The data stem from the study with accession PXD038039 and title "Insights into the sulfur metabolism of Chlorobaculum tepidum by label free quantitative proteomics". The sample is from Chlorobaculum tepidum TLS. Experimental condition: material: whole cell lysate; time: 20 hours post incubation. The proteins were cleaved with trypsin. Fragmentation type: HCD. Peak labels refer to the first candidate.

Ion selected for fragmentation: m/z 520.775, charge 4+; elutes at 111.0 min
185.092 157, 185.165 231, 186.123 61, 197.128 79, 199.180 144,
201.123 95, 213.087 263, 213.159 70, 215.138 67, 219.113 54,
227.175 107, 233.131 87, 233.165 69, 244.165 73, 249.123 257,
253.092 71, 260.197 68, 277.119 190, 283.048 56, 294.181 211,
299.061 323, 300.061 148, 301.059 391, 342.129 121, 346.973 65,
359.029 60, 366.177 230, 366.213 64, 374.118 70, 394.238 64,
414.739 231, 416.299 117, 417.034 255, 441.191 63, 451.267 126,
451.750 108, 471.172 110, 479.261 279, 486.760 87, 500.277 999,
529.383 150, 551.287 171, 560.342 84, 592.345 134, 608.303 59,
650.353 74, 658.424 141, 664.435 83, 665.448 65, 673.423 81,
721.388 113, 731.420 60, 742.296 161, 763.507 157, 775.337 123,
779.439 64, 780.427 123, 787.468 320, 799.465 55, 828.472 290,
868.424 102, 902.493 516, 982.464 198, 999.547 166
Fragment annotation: 416.299 y3+ +IKR, 529.383 y4+ +I, 658.424 y5+ +E, 787.468 y6+ +E, 394.238 y6++, 902.493 y7+ +D, 451.750 y7++, 999.547 y8+ +P, 500.277 y8++, 366.177 b3+ +IDH, 479.261 b4+ +I, 592.345 b5+ +I, 721.388 b6+ +E, 868.424 b7+ +M[Oxidation], 982.464 b8+ +N, 201.123 a2+, 451.267 a4+, 342.129 internal PDE, 374.118 internal DEE, 471.172 internal PDEE
Proposed sequence: IDHIIEM[Oxidation]NVPDEEIIKR
Reliability: 0.99
Modified residues: oxidation on M7
Molecular formula: C90H150N24O30S
Calculated monoisotopic mass: 2079.0670 Da
Share of listed intensity explained: 42%
Bond coverage: 12 of 16
Protein: Adenylate kinase (adk, Q8KD69)
Position in protein: 103-119
Residues the ladder does not order: I1-H3, I15-R17